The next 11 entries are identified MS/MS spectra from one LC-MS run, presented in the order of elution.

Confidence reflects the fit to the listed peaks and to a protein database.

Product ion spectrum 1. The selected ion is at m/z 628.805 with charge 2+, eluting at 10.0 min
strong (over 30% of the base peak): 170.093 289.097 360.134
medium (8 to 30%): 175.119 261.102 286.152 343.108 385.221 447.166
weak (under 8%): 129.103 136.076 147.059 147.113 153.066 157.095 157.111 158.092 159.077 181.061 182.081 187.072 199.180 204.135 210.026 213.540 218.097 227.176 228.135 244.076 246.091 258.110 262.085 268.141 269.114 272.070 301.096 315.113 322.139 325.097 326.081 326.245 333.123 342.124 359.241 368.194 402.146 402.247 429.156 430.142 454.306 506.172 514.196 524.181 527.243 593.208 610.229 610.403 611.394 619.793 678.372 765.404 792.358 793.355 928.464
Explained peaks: 175.119: y_1 +R, 678.372: y_6, 765.404: y_7 +S, 928.464: y_8 +Y, 187.072: b_2 +GE, 258.110: b_3 +A, 158.092: y_1-17, 159.077: a_2, 136.076: imm(Y)
Sequence: GEAAYSPATPHR
Estimated confidence: 0.90
Could also be: n/a
PTMs: none
Bond coverage: 6 of 11
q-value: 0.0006
Neutral mass: 1255.595 Da

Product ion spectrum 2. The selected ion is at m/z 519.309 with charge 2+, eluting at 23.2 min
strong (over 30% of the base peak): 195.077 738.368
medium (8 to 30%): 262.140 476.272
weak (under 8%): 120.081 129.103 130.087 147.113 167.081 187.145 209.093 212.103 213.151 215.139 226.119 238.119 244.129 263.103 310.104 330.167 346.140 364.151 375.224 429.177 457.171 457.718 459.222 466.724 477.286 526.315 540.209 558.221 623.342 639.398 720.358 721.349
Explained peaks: 526.315: y_4, 639.398: y_5 +I, 129.103: a_2
Sequence: VGEIITHIR
Estimated confidence: 0.90
Could also be: n/a
PTMs: none
Bond coverage: 2 of 8
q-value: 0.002
Source protein: Tyrosine-protein phosphatase non-receptor type (ptpn6, A0A2R8Q2T0)
Taxon: Danio rerio
Neutral mass: 1036.603 Da

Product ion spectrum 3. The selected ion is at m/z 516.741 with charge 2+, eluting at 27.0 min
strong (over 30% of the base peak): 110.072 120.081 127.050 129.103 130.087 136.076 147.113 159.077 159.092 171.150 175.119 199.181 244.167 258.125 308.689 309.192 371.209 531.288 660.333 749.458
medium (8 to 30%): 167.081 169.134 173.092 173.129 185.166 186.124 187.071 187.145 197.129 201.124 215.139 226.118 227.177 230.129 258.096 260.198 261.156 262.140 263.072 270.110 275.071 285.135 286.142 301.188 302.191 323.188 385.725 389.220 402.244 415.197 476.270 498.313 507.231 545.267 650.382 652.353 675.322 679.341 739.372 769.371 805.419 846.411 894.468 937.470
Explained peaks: 175.119: y_1 +R, 402.244: y_3 +VQ, 531.288: y_4 +E, 660.333: y_5 +E, 846.411: y_6 +W, 187.071: b_2 +DA, 415.197: y_6-17(2+), 159.077: a_2, 159.092: imm(W)
Sequence: DAWEEVQR
Estimated confidence: 0.99
Could also be: n/a
PTMs: none
Bond coverage: 5 of 7
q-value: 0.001
Source protein: ADP-ribosylation factor guanine nucleotide-exchange factor 1 (brefeldin A-inhibited) (arfgef1, A0A2R8Q904)
Taxon: Danio rerio
Neutral mass: 1031.467 Da

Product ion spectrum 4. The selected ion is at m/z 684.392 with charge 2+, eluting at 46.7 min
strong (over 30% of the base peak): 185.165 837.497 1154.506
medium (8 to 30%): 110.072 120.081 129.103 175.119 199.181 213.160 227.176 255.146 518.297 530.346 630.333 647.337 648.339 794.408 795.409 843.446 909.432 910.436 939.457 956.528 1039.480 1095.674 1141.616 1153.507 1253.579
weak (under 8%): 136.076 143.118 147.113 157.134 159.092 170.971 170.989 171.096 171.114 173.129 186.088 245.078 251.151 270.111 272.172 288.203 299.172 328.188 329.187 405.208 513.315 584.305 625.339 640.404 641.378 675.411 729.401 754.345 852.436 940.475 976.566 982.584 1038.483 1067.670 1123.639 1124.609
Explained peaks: 175.119: y_1 +R, 630.333: y_6, 729.401: y_7 +V, 843.446: y_8 +N, 956.528: y_9 +L, 1141.616: y_11 +GQ, 227.176: b_2 +LI, 199.181: a_2
Sequence: LIGQLNVGINGNR
Estimated confidence: 0.90
Could also be: n/a
PTMs: none
Bond coverage: 6 of 12
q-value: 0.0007
Source protein: Collagen alpha-6(VI) chain isoform X1 (LOC100535278, A0AC58H351)
Taxon: Danio rerio
Neutral mass: 1366.769 Da
Probable second peptide in the scan: IVDEDFELTER/2 at m/z 683.33, with 213.160: b_2, 328.188: b_3, 405.208: y_3, 518.297: y_4, 647.337: y_5, 794.408: y_6, 909.432: y_7, 1038.483: y_8, 1153.507: y_9

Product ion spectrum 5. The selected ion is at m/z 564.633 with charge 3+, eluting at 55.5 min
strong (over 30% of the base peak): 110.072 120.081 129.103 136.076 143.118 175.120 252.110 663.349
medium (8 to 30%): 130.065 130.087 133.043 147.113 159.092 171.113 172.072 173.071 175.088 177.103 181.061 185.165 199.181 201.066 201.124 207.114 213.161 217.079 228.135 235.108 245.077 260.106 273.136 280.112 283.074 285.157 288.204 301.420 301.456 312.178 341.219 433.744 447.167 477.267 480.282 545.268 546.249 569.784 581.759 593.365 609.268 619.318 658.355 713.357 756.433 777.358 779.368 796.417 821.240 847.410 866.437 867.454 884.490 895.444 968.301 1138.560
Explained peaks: 175.120: y_1 +R, 1138.560: y_9, 569.784: y_9(2+), 619.318: y_10(2+) +V, 171.113: b_2 +VA, 228.135: b_3 +G, 143.118: a_2, 110.072: imm(H)
Sequence: VAGNIVNDINEHLQR
Estimated confidence: 0.90
Could also be: n/a
PTMs: none
Bond coverage: 5 of 14
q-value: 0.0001
Source protein: Si:ch211-288g17.4 (si:ch211-288g17.4, F6NMD4)
Taxon: Danio rerio
Neutral mass: 1690.877 Da
Probable second peptide in the scan: DEQYLSFVK/2 at m/z 564.78, with 147.113: y_1, 245.077: b_2, 480.282: y_4, 593.365: y_5, 756.433: y_6, 884.490: y_7

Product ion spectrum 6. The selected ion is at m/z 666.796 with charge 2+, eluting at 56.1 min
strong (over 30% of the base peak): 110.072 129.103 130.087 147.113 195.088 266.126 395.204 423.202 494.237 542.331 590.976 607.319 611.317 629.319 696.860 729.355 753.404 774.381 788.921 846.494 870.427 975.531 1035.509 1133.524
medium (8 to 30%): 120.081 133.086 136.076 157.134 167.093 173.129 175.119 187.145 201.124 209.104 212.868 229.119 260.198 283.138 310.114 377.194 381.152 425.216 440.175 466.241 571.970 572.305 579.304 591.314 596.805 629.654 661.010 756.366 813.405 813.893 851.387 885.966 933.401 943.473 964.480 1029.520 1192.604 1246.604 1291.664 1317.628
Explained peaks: 175.119: y_1 +R, 425.216: y_3 +SY, 611.317: y_5 +SV, 774.381: y_6 +Y, 756.366: y_6-18, 120.081: imm(F), 136.076: imm(Y)
Sequence: [Gln->pyro-Glu]-QFDGQYSVSYR
Estimated confidence: 0.90
Could also be: n/a
PTMs: cyclisation to pyroglutamate on the N-terminus
Bond coverage: 4 of 10
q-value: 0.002
Source protein: C-type mannose receptor 2 isoform X1 (LOC100537272, A0AC58IBQ2)
Taxon: Danio rerio
Neutral mass: 1331.577 Da

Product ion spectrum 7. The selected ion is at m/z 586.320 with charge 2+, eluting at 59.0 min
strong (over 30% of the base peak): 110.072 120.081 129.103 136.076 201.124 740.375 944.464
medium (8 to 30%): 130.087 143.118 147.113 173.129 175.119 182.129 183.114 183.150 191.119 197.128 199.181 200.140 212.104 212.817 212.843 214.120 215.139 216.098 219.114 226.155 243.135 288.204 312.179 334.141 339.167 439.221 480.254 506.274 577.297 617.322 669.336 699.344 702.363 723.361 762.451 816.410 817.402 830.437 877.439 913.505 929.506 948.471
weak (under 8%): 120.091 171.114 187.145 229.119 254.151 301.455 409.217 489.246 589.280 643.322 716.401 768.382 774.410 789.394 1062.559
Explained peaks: 175.119: y_1 +R, 288.204: y_2 +L, 617.322: y_5 +VDD, 716.401: y_6 +V, 830.437: y_7 +N, 929.506: y_8 +V, 243.135: b_2 +EL, 439.221: b_4-17, 215.139: a_2
Sequence: ELVNVVDDLR
Estimated confidence: 0.99
Could also be: n/a
PTMs: none
Bond coverage: 6 of 9
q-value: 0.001
Source protein: Ubiquitin carboxyl-terminal hydrolase 24 (usp24, F1Q6K1)
Taxon: Danio rerio
Neutral mass: 1170.625 Da

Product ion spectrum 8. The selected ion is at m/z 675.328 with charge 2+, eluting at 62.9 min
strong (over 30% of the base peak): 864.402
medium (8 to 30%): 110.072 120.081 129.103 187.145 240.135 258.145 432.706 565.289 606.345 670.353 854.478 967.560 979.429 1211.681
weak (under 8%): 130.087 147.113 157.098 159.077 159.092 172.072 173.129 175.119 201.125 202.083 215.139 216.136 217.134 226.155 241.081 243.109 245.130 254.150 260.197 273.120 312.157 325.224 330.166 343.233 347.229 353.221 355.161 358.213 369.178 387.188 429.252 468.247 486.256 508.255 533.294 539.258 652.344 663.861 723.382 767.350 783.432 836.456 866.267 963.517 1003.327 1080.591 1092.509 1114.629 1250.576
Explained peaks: 175.119: y_1 +R, 565.289: y_4 +GFW, 767.350: y_6 +SD, 864.402: y_7 +P, 432.706: y_7(2+), 979.429: y_8 +D, 1092.509: y_9 +L, 1250.576: y_11 +GT, 157.098: b_2 +VG, 258.145: b_3 +T, 486.256: b_5 +LD, 240.135: b_3-18, 353.221: b_4-18, 468.247: b_5-18, 129.103: a_2, 159.077: int GT, 187.145: int TL-28, 215.139: int TL, 312.157: int TLD-18, 330.166: int TLD, 387.188: int GTLD, 120.081: imm(F), 159.092: imm(W)
Sequence: VGTLDPSDGFWR
Estimated confidence: 0.99
Could also be: n/a
PTMs: none
Bond coverage: 8 of 11
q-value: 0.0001
Source protein: Meprin A, alpha (PABA peptide hydrolase), tandem duplicate 1 isoform X1 (mep1a.1, A0AC58I2X8)
Taxon: Danio rerio
Neutral mass: 1348.641 Da

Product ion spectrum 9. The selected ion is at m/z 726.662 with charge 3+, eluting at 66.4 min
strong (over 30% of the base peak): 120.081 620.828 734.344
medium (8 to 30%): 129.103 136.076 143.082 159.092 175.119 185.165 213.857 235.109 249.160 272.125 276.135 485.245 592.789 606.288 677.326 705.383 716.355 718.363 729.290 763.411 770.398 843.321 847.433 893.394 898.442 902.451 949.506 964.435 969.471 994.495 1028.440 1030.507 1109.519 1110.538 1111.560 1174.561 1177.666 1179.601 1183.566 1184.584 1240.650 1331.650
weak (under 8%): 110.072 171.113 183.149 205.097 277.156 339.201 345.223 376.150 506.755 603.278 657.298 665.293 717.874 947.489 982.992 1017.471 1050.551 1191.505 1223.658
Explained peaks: 175.119: y_1 +R, 729.290: y_5, 1028.440: y_8 +ADI, 1191.505: y_9 +Y, 143.082: b_2 +AA, 272.125: b_3 +E, 665.293: y_5-64, 964.435: y_8-64, 969.471: b_9-18, 136.076: imm(Y)
Sequence: AAEIPYDVQYADIDYM[Oxidation]ER
Estimated confidence: 0.90
Could also be: n/a
PTMs: oxidation on M16
Bond coverage: 6 of 17
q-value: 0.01
Source protein: Sucrase-isomaltase, intestinal (si, A0AC58HWA7)
Taxon: Danio rerio
Neutral mass: 2176.964 Da

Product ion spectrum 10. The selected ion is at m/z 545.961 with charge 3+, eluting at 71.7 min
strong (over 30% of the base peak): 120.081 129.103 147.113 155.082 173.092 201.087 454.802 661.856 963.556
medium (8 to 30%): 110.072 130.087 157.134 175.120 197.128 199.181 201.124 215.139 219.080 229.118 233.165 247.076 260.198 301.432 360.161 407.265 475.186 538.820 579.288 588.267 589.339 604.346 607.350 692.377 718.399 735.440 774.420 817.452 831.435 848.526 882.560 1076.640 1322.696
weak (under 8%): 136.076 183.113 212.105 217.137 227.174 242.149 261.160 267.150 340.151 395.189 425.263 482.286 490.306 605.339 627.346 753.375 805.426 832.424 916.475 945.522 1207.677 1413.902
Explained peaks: 147.113: y_1 +K, 260.198: y_2 +L, 407.265: y_3 +F, 607.350: y_5 +AE, 735.440: y_6 +K, 848.526: y_7 +I, 963.556: y_8 +D, 482.286: y_8(2+), 1076.640: y_9 +L, 538.820: y_9(2+), 1207.677: y_10 +M, 604.346: y_10(2+), 1322.696: y_11 +D, 661.856: y_11(2+), 718.399: y_12(2+) +I, 201.087: b_2 +AE, 129.103: y_1-18, 130.087: y_1-17, 589.339: y_5-18, 173.092: a_2, 201.124: int ID-28, 219.080: int DM-28, 229.118: int ID, 233.165: int FL-28, 247.076: int DM, 261.160: int FL, 360.161: int IDM, 475.186: int DMLD, 120.081: imm(F)
Sequence: AEIDMLDIKAEFLK
Estimated confidence: 0.99
Could also be: n/a
PTMs: none
Bond coverage: 11 of 13
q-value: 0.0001
Source protein: Annexin A4 isoform X1 (anxa4, A0AC58GJ28)
Taxon: Danio rerio
Neutral mass: 1634.861 Da

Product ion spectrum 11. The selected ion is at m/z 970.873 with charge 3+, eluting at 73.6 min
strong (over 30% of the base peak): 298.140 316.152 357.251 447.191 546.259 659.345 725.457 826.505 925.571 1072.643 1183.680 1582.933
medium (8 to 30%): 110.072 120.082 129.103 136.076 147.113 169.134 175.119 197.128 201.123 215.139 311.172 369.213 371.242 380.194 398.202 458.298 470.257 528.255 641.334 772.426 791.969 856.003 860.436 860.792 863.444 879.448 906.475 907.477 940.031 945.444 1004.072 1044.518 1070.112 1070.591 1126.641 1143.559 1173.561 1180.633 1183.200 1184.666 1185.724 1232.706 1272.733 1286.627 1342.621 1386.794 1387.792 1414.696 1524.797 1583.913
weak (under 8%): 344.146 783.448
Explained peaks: 147.113: y_1 +K, 357.251: y_3 +PI, 458.298: y_4 +T, 725.457: y_7 +PAV, 826.505: y_8 +T, 925.571: y_9 +V, 1072.643: y_10 +F, 1185.724: y_11 +I, 1386.794: y_13 +NS, 1582.933: y_15 +PV, 791.969: y_15(2+), 856.003: y_16(2+) +K, 1070.112: y_20(2+), 1126.641: y_21(2+) +L, 1183.200: y_22(2+) +L, 1232.706: y_23(2+) +V, 316.152: b_3 +DSI, 447.191: b_4 +M, 546.259: b_5 +V, 659.345: b_6 +L, 772.426: b_7 +L, 1143.559: b_10 +DQQ, 1524.797: b_14, 863.444: b_16(2+) +NS, 129.103: y_1-18, 783.448: y_15-17(2+), 940.031: y_18-17(2+), 1004.072: y_19-17(2+), 298.140: b_3-18, 528.255: b_5-18, 641.334: b_6-18, 169.134: int PV-28, 197.128: int PV, 201.123: int SI, 311.172: int PVN, 369.213: int VTPA, 398.202: int PVNS, 120.082: imm(F), 1387.792: y_13 M+1
Sequence: DSIMVLLDQQGKPVNSIFVTPAVTPIK
Estimated confidence: 0.99
Could also be: n/a
PTMs: none
Bond coverage: 17 of 26
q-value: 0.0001
Source protein: Acid sphingomyelinase-like phosphodiesterase (smpdl3a, A0A8M2BHJ3)
Taxon: Danio rerio
Neutral mass: 2909.597 Da
Probable second peptide in the scan: DIDALQLEVLFEEDHR/2 at m/z 971.48, with 175.119: y_1, 344.146: b_3, 945.444: y_7, 1044.518: y_8, 1173.561: y_9, 1414.696: y_11

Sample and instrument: Material from Danio rerio was analysed. Proteolysis: trypsin. Peptides were fragmented with HCD and the spectra were recorded on Q Exactive HF.